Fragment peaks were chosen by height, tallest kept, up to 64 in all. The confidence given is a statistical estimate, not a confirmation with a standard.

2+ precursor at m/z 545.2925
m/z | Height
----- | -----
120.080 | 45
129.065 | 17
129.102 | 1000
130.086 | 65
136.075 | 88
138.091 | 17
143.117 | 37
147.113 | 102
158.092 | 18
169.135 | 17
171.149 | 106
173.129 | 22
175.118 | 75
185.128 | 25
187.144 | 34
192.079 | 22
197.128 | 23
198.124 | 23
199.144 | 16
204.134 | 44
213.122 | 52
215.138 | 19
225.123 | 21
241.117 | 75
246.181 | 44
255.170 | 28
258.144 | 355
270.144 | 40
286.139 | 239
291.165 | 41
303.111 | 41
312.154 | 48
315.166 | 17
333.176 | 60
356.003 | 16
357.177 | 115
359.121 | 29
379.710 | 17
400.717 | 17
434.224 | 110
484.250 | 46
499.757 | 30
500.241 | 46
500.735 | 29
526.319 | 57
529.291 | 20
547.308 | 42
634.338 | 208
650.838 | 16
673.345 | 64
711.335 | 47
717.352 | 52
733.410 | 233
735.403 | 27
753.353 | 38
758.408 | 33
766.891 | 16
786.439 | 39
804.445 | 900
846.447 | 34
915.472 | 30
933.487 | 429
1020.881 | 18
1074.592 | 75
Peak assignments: y1 = 147.113; y3 = 333.176; y4 = 434.224; y5 = 547.308; y6 = 634.338; y7 = 733.410; y8 = 804.445; y9 = 933.487; b2 = 286.139; b3 = 357.177; y1-NH3 = 130.086; y3-H2O = 315.166; y8-H2O = 786.439; y9-H2O = 915.472; a1 = 129.102; a2 = 258.144; int LT-CO = 187.144; int LT-H2O = 197.128; int LT = 215.138
Rank 1: [+57.0215]-VEAVSLTGEK
Match probability: 80%
Lower-ranked matches: none of these 20%
Observed mass: 1088.570 Da

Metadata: Biological source: Flavobacterium johnsoniae. Sample conditions: strain: CJ1827 (streptomycin-resistant derivative of ATCC 17061); material: cell lysate; medium: Casitone Yeast Extract (CYE); extract: anti-GFP co-immunoprecipitation after DSSO cross-linking. Cleavage enzyme: trypsin. Analysis was carried out on Q Exactive Plus. These are deconvoluted peaks, so an ion of higher charge, the precursor included, can appear at its 1+ m/z.